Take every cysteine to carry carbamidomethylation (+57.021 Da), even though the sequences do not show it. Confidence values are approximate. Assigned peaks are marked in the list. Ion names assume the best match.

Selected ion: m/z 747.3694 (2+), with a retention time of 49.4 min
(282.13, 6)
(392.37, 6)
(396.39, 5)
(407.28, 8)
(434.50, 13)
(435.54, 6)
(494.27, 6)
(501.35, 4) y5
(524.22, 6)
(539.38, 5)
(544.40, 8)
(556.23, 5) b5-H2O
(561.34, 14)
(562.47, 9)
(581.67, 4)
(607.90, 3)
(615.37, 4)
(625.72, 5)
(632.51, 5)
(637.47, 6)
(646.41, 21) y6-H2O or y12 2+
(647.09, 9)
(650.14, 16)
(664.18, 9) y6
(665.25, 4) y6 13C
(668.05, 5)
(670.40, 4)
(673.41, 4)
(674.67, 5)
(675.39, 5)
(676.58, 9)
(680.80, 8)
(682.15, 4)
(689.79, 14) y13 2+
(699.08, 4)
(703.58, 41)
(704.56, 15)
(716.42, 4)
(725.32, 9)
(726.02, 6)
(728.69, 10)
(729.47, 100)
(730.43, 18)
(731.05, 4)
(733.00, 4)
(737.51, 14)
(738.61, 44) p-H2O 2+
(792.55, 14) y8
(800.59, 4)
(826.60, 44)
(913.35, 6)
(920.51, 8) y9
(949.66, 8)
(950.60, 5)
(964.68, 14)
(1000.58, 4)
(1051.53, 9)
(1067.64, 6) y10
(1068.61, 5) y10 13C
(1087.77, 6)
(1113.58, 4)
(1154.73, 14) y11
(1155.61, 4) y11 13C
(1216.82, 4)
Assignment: DSHSFQGAYGLALK
Certainty: 80%
Other candidates: something else (20%)

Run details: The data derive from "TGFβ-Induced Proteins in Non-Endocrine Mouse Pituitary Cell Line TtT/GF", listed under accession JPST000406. The sample under study is from Mus musculus. Experimental condition: strain: TtT/GF; material: cultured cells; silac mix: vehicle (light) and SB431542 TGFβ receptor I inhibitor (heavy); fraction: fraction 21. The peptides result from digestion with trypsin. Measured on LTQ Orbitrap. MS2 resolution: low (0.5 m/z tolerance).